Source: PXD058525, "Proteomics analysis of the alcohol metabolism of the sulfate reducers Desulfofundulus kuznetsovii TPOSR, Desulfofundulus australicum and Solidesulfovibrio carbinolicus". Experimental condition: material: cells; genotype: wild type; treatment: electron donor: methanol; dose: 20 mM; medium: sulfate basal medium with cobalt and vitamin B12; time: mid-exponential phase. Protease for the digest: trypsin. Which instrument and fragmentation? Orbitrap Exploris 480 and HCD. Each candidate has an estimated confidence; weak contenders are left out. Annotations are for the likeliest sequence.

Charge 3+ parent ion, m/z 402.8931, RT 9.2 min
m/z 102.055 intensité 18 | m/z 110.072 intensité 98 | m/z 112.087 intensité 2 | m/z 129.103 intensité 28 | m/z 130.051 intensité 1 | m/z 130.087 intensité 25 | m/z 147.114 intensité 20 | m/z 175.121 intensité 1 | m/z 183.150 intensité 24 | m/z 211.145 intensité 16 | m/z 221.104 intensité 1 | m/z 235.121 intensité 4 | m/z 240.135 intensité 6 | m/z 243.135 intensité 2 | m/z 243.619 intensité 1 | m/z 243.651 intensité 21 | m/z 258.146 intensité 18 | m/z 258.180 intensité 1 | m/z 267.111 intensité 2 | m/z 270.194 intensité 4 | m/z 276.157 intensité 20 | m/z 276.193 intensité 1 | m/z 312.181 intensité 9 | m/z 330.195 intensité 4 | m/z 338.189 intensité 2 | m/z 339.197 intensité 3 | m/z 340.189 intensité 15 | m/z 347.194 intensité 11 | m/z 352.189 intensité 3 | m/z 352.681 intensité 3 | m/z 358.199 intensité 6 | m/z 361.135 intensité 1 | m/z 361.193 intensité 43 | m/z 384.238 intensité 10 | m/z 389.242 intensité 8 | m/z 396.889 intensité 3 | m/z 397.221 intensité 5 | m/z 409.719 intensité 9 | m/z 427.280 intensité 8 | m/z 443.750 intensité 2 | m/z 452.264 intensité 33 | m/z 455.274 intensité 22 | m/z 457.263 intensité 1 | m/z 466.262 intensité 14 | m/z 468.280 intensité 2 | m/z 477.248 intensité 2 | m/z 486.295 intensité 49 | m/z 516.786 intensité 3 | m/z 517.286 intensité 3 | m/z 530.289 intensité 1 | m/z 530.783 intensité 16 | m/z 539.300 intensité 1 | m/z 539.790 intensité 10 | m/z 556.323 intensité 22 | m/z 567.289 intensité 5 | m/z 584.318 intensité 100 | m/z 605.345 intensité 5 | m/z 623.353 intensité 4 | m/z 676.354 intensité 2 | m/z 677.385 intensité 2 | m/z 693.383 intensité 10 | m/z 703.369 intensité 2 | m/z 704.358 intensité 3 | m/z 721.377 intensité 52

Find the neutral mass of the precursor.
1205.657 Da, the result of (m/z minus 1.00728) times 3.

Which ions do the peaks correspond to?
147.114 (y1+), 276.157 (y2+), 389.242 (y3+), 486.295 (y4+), 243.651 (y4++), 623.353 (y5+), 312.181 (y5++), 270.194 (b2+), 384.238 (b3+), 455.274 (b4+), 584.318 (b5+), 721.377 (b6+), 361.193 (b6++), 409.719 (b7++), 466.262 (b8++), 530.783 (b9++), 129.103 (y1-H2O+), 130.087 (y1-NH3+), 258.146 (y2-H2O+), 468.280 (y4-H2O+), 605.345 (y5-H2O+), 567.289 (b5-NH3+), 703.369 (b6-H2O+), 704.358 (b6-NH3+), 352.189 (b6-H2O++), 352.681 (b6-NH3++), 427.280 (a4+), 556.323 (a5+), 693.383 (a6+), 396.889 (precursor-H2O+++), 397.221 (precursor-NH3+++), 183.150 (internal PI-CO), 211.145 (internal PI), 235.121 (internal HP), 243.135 (internal IE), 267.111 (internal EH), 340.189 (internal PIE), 477.248 (internal EHPI), 102.055 (imm. E), 110.072 (imm. H), 112.087 (imm. R-NH3)

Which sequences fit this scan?
1) RINAEHPIEK, probability 99%

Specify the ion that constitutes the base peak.
Ion b5+ is the peak at m/z 584.318: the first 5 residues (RINAE), charge 1+.